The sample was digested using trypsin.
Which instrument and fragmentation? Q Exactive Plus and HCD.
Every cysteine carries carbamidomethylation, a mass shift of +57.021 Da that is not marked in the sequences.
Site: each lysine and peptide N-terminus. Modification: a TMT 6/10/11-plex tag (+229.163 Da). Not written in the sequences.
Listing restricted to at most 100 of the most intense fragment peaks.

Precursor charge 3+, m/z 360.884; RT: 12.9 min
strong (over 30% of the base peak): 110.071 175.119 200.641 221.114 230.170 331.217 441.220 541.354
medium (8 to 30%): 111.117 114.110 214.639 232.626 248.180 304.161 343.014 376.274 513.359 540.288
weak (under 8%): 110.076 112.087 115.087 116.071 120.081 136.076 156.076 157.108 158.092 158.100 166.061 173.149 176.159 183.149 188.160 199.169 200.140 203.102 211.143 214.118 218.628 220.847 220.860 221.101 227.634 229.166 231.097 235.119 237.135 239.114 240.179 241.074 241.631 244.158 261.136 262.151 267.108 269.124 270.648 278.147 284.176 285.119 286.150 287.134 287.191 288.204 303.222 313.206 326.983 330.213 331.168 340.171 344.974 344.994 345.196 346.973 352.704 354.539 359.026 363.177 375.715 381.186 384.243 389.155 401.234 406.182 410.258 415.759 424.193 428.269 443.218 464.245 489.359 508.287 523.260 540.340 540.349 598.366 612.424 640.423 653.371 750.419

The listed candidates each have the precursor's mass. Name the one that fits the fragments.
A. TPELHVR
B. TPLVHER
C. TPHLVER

TPLVHER, choice B. Matched b and y ions: 6 for A, 13 for B and 7 for C.

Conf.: firm, 99%
Assignments: 110.071 is H immonium, 112.087 is R-NH3 immonium, 157.108 is y1-H2O, 158.092 is y1-NH3, 175.119 is y1, 183.149 is internal-PL-CO, 211.143 is internal-PL, 221.114 is y3++, 230.170 is cleaved tag, 237.135 is internal-VH, 239.114 is internal-HE-CO, 267.108 is internal-HE, 270.648 is y4++, 286.150 is y2-H2O, 287.134 is y2-NH3, 303.222 is a1, 304.161 is y2, 331.217 is b1, 375.715 is y6++, 410.258 is b2-H2O, 424.193 is y3-NH3, 428.269 is b2, 441.220 is y3, 513.359 is a3, 523.260 is y4-NH3, 540.288 is y4, 541.354 is b3, 612.424 is a4, 640.423 is b4, 653.371 is y5, 750.419 is y6